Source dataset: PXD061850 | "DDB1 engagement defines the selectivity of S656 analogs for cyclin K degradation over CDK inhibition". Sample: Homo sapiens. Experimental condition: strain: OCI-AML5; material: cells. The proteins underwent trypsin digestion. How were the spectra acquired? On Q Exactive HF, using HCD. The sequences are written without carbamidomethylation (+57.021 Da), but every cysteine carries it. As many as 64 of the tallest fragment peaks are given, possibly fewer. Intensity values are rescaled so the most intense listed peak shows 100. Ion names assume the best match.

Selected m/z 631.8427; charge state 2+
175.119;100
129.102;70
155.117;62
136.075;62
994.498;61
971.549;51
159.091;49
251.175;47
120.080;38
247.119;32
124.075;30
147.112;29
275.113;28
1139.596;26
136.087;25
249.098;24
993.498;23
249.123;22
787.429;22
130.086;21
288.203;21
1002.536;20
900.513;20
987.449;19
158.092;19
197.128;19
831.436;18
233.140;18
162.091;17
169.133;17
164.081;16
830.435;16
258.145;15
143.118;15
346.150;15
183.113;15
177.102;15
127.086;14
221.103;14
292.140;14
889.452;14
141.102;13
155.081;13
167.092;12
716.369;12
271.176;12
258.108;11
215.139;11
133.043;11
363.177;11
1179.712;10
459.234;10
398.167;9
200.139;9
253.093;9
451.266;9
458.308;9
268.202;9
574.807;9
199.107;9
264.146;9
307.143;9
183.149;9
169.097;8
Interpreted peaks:
| m/z | ion |
|---|---|
| 175.12 | y1 |
| 288.20 | y2 |
| 787.43 | y6 |
| 900.51 | y7 |
| 971.55 | y8 |
| 155.08 | b1 |
| 292.14 | b2 |
| 363.18 | b3 |
| 158.09 | y1-NH3 |
| 271.18 | y2-NH3 |
| 275.11 | b2-NH3 |
| 346.15 | b3-NH3 |
| 459.23 | b4-NH3 |
| 127.09 | a1 |
| 264.15 | a2 |
Top candidate: (+26)-QHALLQEELR
Chance of being right: 0.80
Measured neutral mass: 1261.671 Da